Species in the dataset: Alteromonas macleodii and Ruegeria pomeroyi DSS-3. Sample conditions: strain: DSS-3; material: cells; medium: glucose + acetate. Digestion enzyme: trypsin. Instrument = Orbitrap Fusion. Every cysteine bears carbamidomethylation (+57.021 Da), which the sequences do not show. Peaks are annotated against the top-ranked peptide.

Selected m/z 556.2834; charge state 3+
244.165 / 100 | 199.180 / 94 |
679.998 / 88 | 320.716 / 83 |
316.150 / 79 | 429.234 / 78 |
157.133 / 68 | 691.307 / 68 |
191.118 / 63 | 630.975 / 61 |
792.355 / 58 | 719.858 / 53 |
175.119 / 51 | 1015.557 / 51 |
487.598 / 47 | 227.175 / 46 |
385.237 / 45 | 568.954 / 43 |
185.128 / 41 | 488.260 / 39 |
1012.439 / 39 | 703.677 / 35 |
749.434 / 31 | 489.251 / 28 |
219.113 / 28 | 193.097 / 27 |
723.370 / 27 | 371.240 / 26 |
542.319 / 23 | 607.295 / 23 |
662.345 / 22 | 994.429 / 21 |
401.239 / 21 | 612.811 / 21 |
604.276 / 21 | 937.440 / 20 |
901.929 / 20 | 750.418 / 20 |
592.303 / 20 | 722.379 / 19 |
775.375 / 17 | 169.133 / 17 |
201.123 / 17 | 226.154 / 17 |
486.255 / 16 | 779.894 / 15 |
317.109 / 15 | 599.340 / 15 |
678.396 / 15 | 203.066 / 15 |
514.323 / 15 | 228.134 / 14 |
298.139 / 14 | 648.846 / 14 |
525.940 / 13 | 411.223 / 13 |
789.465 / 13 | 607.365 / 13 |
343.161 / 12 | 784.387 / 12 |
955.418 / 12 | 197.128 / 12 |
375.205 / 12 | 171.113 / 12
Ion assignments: y2 244.165; a2 199.180; int. ISD 316.150; b4 429.234; y6 691.307; y7 792.355; b2 227.175; y9 1012.439; y4 489.251; b5 542.319; y9-H2O 994.429; a4 401.239; y5 604.276; y2-H2O 226.154; int. SDN 317.109; a5 514.323; int. ISD-H2O 298.139; b4-H2O 411.223; y8 955.418; y3 375.205
Best hit: IISDIIGYTSDNMPK
Estimated confidence: 0.99
Mods: none | Formula: C73H119N17O25S | Theoretical neutral mass: 1665.8284 Da | Precursor mass error: -0.0 ppm | Cleavages seen: 11 of 14 | Taxon: Ruegeria pomeroyi | Residues whose order the peaks leave open: S3-D4, P14-K15